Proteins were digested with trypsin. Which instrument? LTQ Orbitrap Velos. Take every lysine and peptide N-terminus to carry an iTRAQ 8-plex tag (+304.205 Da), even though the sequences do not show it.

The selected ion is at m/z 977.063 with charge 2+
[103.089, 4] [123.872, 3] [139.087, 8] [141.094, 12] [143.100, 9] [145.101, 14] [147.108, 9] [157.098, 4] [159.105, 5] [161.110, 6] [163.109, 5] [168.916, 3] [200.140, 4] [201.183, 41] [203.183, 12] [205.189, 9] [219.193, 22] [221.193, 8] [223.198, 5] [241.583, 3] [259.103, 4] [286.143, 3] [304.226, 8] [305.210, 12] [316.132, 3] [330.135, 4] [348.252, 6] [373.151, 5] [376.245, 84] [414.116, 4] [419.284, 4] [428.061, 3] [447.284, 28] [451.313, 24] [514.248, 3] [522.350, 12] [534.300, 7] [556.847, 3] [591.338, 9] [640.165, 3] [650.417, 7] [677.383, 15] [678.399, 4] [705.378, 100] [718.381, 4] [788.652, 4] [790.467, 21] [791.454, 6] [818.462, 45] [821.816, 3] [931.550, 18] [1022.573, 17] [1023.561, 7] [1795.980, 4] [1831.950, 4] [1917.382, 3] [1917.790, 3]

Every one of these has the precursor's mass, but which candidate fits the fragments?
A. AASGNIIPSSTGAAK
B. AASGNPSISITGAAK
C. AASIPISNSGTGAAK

Answer: A
b and y ions with a match: 10 for A, 7 for B and 5 for C.

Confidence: 99%
Identified fragments: 259.103 = internal-SGN | 305.210 = intact tag | 348.252 = a(1) | 376.245 = b(1) | 419.284 = a(2) | 447.284 = b(2) | 451.313 = y(1) | 522.350 = y(2) | 591.338 = b(4) | 650.417 = y(4) | 677.383 = a(5) | 705.378 = b(5) | 790.467 = a(6) | 818.462 = b(6) | 931.550 = b(7) | 1022.573 = y(8)